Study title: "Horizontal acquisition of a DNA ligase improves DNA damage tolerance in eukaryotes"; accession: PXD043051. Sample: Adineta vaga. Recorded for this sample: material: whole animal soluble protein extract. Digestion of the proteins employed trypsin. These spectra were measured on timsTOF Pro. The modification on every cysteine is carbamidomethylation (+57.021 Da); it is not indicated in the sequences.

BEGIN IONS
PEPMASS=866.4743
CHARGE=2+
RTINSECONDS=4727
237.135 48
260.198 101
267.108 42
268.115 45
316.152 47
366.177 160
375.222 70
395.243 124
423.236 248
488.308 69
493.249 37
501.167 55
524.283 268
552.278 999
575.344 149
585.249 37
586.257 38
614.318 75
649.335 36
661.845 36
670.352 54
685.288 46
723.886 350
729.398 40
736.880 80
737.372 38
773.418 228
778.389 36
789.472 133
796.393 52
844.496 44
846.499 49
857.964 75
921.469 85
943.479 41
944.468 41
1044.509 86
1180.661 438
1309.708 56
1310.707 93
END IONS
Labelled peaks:
y2	260.198
y3	375.222
y4	488.308
y5	575.344
y7	789.472
y7^2	395.243
y10	1180.661
y11	1309.708
y12^2	723.886
y13^2	773.418
b4	423.236
b5	552.278
b6	649.335
b7	796.393
b8	943.479
b9	1044.509
b13^2	736.880
b7-H2O	778.389
b12-H2O^2	670.352
a5	524.283
precursor-NH3^2	857.964
internal-VH	237.135
internal-HE	267.108
internal-SLD	316.152
internal-VHE	366.177
internal-PFFT	493.249
Putative IDs:
1) SVVHEPFFTLSLDIK, 99%
Modifications: none
Calculated monoisotopic mass: 1730.9243 Da
Matched intensity: 85%
Bond coverage: 12 of 14
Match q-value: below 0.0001
Measured neutral mass: 1730.934 Da